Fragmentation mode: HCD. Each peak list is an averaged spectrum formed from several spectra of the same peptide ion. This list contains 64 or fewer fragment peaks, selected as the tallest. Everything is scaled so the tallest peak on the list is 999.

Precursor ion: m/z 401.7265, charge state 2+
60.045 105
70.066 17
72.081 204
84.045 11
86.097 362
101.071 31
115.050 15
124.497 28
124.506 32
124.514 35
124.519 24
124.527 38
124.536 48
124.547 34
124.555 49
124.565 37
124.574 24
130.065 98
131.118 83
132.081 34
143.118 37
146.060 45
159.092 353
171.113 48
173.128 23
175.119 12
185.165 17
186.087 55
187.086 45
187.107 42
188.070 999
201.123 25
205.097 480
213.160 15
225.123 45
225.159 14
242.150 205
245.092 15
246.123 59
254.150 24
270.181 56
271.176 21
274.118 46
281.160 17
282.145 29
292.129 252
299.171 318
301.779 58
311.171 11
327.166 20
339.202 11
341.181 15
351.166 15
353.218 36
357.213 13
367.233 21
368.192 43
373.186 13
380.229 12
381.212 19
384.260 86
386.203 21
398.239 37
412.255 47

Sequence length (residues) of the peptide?
Residues: 7.

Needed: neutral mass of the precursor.
Neutral mass: 801.438 Da; formula: (m/z − 1.00728) × 2.

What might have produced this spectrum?
LQGIVSW (confidence 99%)

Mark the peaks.
mz,ion
60.045,S immonium
72.081,V immonium
84.045,Q-NH3 immonium
86.097,L/I immonium
101.071,Q immonium
143.118,int. GI-CO
159.092,W immonium
171.113,int. GI
185.165,int. IV-CO
186.087,int. QG
187.086,y1-H2O+
187.107,int. VS
205.097,y1+
213.160,int. IV
225.123,b2-NH3+
242.150,b2+
270.181,int. GIV
271.176,a3+
274.118,y2-H2O+
281.160,b3-H2O+
282.145,b3-NH3+
292.129,y2+
299.171,b3+
357.213,int. GIVS
373.186,y3-H2O+
384.260,a4+
398.239,int. QGIV
412.255,b4+